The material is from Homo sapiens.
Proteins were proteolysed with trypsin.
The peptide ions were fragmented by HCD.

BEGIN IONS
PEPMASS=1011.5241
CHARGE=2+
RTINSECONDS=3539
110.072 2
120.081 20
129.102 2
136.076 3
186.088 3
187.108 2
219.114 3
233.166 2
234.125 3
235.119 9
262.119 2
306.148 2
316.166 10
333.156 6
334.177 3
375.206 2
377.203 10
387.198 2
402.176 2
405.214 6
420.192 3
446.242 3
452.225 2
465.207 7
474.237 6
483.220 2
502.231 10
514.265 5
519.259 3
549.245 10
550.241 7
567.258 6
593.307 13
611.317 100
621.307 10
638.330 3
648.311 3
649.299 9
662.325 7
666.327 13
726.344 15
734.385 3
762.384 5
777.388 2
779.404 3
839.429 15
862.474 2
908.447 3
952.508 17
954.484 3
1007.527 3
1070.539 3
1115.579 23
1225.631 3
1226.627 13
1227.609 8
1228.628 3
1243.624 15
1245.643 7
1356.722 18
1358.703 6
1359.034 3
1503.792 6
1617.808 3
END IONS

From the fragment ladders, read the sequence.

Taking the precursor at m/z 1011.5241 with its charge of 2+, we get a neutral mass of 2021.034 Da.

From the C-terminus, the y series, with water plus one proton (19.018) as its origin:
y? 377.203: +358.185 = residues not identified by this step
y? 514.265: +137.062 = H
y? 611.317: +97.052 = P
y? 726.344: +115.027 = D
y? 839.429: +113.085 = L/I
y? 952.508: +113.079 = L/I
y? 1115.579: +163.071 = Y
y? 1243.624: +128.045 = Q
y? 1356.722: +113.098 = L/I
y? 1503.792: +147.070 = F
Interval from the last y ion to the full peptide (MH+): 518.25 = residues not identified by this step

Reading from the N-terminal end, the b series starts at a proton (1.007):
b2 187.108: +186.101 = a mass that would fit S + V
b3 334.177: +147.069 = F
b4 405.214: +71.037 = A
b5 519.259: +114.045 = N
b6 666.327: +147.068 = F
b7 779.404: +113.077 = L/I
b9 1070.539: +291.135 = a mass that would fit Q + Y

From these steps alone: <186.101>FANFLQYLLDPH<358.185>. I and L are not distinguished.

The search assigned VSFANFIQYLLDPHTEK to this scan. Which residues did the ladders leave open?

186.101 Da is VS, whose residues add up to 186.100.
358.185 Da is TEK, whose residues add up to 358.185.
Its calculated mass is 2021.026 Da, and the precursor gives 2021.034.

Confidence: firm
Peak identities: Imm-H at 110.072, Imm-F at 120.081, y1-18 at 129.102, Imm-Y at 136.076, internal AN at 186.088, b2 at 187.108, internal FA at 219.114, internal NF-28 at 234.125, internal PH at 235.119, internal NF at 262.119, internal SFA at 306.148, b3-18 at 316.166, internal FAN at 333.156, b3 at 334.177, internal NFI at 375.206, y3 at 377.203, b4-18 at 387.198, b4 at 405.214, internal SFAN at 420.192, internal ANFI at 446.242, internal PHTE at 465.207, b5-17 at 502.231, y4 at 514.265, b5 at 519.259, y5-18 at 593.307, y5 at 611.317, a6 at 638.330, b6-18 at 648.311, b6-17 at 649.299, b6 at 666.327, y6 at 726.344, b7-17 at 762.384, b7 at 779.404, y7 at 839.429, y8 at 952.508, b9 at 1070.539, y9 at 1115.579, y10-18 at 1225.631, y10 at 1243.624, y11 at 1356.722, y12 at 1503.792